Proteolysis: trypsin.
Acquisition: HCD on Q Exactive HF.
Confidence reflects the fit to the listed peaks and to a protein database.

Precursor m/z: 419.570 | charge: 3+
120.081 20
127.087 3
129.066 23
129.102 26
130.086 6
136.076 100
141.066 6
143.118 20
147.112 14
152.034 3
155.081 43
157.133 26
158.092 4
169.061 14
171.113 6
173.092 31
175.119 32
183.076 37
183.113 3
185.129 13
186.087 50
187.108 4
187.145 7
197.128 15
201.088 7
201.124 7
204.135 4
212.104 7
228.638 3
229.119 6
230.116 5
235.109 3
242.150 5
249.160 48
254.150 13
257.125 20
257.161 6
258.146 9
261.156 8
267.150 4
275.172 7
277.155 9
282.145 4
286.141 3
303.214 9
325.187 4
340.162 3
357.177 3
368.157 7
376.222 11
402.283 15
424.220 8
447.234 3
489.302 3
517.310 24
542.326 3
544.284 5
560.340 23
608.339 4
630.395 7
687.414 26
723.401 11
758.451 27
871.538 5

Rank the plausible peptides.
EAGQIAGLDVKR
Confidence: 0.99

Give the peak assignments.
mz,ion
183.076,b2-H2O
175.119,y1
173.092,a2
758.451,y7
687.414,y6
517.310,y4
257.125,internal AGQ
402.283,y3
303.214,y2
368.157,b4-H2O
630.395,y5
201.088,b2
242.150,internal IAG
230.116,a3
871.538,y8
158.092,y1-NH3
286.141,internal GLD
357.177,internal AGLD

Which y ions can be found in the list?
y1, y2, y3, y4, y5, y6, y7 and y8.

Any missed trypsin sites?
Missed sites: 1, after K11.

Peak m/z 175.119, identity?
The ion y1 gives the peak at m/z 175.119; it corresponds to the last residue (R), charge 1+.

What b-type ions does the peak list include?
b2.